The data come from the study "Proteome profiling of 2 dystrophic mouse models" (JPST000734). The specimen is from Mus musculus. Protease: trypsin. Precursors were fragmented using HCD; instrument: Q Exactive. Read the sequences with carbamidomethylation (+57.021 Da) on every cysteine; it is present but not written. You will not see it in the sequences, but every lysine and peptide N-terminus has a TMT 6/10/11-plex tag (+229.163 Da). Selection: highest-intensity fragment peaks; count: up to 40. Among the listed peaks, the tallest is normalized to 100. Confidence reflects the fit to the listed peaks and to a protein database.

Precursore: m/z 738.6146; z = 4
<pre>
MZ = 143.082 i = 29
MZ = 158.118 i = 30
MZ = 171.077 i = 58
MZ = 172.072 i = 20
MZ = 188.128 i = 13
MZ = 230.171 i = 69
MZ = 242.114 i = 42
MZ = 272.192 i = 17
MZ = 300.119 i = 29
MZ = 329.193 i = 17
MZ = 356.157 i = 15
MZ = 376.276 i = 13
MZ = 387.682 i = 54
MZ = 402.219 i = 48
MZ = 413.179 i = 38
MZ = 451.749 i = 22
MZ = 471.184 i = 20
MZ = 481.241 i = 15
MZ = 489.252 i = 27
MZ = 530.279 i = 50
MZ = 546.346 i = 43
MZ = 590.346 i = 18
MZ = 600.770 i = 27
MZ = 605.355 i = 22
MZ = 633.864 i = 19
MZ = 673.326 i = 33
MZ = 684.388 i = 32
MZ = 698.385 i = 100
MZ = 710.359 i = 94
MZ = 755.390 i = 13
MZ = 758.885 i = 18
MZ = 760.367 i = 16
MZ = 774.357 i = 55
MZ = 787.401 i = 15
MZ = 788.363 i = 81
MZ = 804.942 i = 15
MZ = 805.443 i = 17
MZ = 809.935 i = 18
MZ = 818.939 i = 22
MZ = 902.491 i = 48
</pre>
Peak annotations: 329.193 -> y3; 774.357 -> y7; 387.682 -> y7²⁺; 402.219 -> b2; 530.279 -> b4; 755.390 -> b7; 605.355 -> b9²⁺; 633.864 -> b10²⁺; 698.385 -> b11²⁺; 818.939 -> b14²⁺; 710.359 -> y7-CH4SO; 809.935 -> b14-H2O²⁺; 242.114 -> internal PGS; 300.119 -> internal P(ox)GE; 356.157 -> internal NGAP(ox); 471.184 -> internal P(ox)GENG; 230.171 -> whole tag
Possible peptides:
  GDAGPAGPKGEPGSP(ox)GENGAP(ox)GQM(ox)GPR: speculative